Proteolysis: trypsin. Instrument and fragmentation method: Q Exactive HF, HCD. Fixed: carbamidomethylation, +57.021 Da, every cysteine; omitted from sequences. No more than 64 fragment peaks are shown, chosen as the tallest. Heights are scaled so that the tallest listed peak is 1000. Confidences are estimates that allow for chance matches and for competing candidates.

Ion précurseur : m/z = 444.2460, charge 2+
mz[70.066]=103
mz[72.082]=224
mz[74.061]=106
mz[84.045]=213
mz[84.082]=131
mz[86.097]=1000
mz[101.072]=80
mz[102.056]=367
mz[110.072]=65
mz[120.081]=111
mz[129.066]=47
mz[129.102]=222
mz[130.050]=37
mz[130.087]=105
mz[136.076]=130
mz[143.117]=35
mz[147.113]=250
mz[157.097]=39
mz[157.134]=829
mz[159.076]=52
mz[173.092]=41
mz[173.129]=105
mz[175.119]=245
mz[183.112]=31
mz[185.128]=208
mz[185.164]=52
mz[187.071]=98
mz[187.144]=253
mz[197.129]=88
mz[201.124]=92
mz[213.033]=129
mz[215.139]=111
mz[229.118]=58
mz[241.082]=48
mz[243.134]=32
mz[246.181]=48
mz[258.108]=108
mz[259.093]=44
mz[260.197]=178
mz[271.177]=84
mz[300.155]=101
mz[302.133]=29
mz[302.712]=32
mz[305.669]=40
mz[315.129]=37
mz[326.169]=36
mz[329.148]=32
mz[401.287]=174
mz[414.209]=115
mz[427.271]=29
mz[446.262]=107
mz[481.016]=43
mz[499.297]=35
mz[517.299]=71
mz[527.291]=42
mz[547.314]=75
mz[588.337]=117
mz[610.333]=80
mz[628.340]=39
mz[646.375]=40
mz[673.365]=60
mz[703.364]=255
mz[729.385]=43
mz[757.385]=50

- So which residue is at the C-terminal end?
  Lysine, symbol K.

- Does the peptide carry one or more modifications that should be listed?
  Negative.

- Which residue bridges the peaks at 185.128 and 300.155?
  The separation is 115.027, consistent with aspartate (D) at residue mass 115.027.

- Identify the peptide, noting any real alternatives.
  1. ALDAAGELK	almost certain, 99%

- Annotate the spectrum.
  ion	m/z
y1	147.113
y2	260.197
y4	446.262
y5	517.299
y6	588.337
y7	703.364
b2	185.128
b3	300.155
y1-H2O	129.102
y1-NH3	130.087
a2	157.134
int(AG-CO)	101.072
int(AG)	129.066
int(DA-CO)	159.076
int(DA)	187.071
int(LD-CO)	201.124
int(EL-CO)	215.139
int(LD)	229.118
int(EL)	243.134
int(DAA)	258.108
int(DAAG)	315.129
int(AAGE)	329.148
imm E-H2O	84.045
imm K-NH3	84.082
imm L/I	86.097
imm E	102.056

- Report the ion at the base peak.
  The annotation at m/z 86.097 is imm L/I, which stands for the immonium ion of leucine or isoleucine.

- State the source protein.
  Probable delta-1-pyrroline-5-carboxylate synthase (alh-13, P54889, Caenorhabditis elegans), residues 790 to 798.